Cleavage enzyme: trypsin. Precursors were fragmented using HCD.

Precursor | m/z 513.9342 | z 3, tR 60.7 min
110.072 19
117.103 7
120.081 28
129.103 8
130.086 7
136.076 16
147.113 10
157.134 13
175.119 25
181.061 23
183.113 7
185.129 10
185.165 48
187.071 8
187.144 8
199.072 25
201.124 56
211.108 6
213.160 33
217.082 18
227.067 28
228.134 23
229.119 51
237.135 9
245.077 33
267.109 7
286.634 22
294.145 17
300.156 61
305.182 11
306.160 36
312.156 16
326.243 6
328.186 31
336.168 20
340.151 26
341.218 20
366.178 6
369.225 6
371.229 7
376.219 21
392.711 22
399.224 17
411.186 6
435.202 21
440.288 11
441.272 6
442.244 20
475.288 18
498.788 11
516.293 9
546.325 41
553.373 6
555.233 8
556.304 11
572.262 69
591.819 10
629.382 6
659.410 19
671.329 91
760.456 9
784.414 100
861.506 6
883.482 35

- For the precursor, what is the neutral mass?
  1538.781 Da = 3 × (m/z − 1.00728).

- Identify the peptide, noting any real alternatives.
  EDLADLVIVHEMR (99%)

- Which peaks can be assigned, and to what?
    110.072 imm(H)
  157.134 int(LA-CO)
  175.119 y1
  185.129 int(LA)
  185.165 int(LV-CO)
  187.071 int(AD)
  201.124 int(DL-CO)
  213.160 int(LV)
  217.082 a2
  227.067 b2-H2O
  229.119 int(DL)
  237.135 int(VH)
  245.077 b2
  267.109 int(HE)
  286.634 y4²⁺
  300.156 int(DLA)
  306.160 y2
  326.243 int(LVI)
  328.186 int(DLV)
  336.168 y5²⁺
  340.151 b3-H2O
  366.178 int(VHE)
  392.711 y6²⁺
  399.224 int(ADLV)
  411.186 b4-H2O
  435.202 y3
  441.272 int(DLVI)
  442.244 y7²⁺
  498.788 y8²⁺
  555.233 y4-NH3
  556.304 y9²⁺
  572.262 y4
  591.819 y10²⁺
  671.329 y5
  784.414 y6
  883.482 y7

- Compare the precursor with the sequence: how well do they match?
  The error is +2.9 ppm relative to the theoretical m/z of 513.9327.